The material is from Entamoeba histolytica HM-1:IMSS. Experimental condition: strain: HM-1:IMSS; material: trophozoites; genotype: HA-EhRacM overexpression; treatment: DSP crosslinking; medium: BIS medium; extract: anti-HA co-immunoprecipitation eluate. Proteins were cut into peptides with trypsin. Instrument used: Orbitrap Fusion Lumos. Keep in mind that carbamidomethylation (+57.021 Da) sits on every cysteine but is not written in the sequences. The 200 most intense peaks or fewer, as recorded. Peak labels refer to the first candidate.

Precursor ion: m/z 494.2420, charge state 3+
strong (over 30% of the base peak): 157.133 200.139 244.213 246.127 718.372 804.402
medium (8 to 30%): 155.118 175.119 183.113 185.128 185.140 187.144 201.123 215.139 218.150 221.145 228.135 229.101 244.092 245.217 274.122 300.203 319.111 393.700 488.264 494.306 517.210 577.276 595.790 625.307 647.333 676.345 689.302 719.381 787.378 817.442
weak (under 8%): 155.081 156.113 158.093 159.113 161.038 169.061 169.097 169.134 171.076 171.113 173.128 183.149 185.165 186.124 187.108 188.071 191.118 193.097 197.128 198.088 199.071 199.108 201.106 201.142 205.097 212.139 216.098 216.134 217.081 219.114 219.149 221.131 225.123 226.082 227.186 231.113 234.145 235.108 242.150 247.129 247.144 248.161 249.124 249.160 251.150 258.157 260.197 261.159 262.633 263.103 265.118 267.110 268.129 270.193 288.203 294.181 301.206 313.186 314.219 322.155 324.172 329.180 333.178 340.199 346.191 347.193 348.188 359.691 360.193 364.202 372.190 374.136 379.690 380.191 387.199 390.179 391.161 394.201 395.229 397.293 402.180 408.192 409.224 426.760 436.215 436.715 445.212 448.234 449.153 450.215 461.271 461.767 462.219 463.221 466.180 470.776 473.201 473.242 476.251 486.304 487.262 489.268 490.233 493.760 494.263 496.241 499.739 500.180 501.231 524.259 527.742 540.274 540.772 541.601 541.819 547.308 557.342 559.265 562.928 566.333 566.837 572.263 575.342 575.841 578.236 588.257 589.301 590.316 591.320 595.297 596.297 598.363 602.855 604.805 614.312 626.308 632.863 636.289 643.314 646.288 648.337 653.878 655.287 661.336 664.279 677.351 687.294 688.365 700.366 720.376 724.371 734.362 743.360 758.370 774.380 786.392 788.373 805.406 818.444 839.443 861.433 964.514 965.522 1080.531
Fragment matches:
218.150  y2+
347.193  y3+
462.219  y4+
590.316  y5+
647.333  y6+
324.172  y6++
718.372  y7+
359.691  y7++
817.442  y8+
409.224  y8++
964.514  y9+
540.274  y10++
274.122  b2+
402.180  b3+
517.210  b4+
664.279  b5+
200.139  y2-H2O+
201.123  y2-NH3+
329.180  y3-H2O+
700.366  y7-H2O+
595.297  y11-H2O++
595.790  y11-NH3++
500.180  b4-NH3+
246.127  a2+
228.135  VAG internal
372.190  AGKD internal
391.161  QDF internal
490.233  QDFV internal
201.142  y2-H2O+ iso1
247.129  a2+ iso1
360.193  y7++ iso1
463.221  y4+ iso1
540.772  y10++ iso1
591.320  y5+ iso1
596.297  y11-NH3++ iso1
648.337  y6+ iso1
719.381  y7+ iso1
818.444  y8+ iso1
965.522  y9+ iso1
Match: CLQDFVAGKDEAK
Conf.: almost certain
Monoisotopic mass: 1479.7028 Da
Mass error: +0.9 ppm
Explained intensity: 26%
Neutral mass: 1479.704 Da
Residues the ladder does not order: C1-L2, A12-K13
Likely interfering peptide: AIQVECLR, charge 2, m/z 494.77; its peaks: y1+ 175.119, b2+ 185.128, y2+ 288.203, b3+ 313.186, y3+ 448.234, y4+ 577.276, y5+ 676.345, y6+ 804.402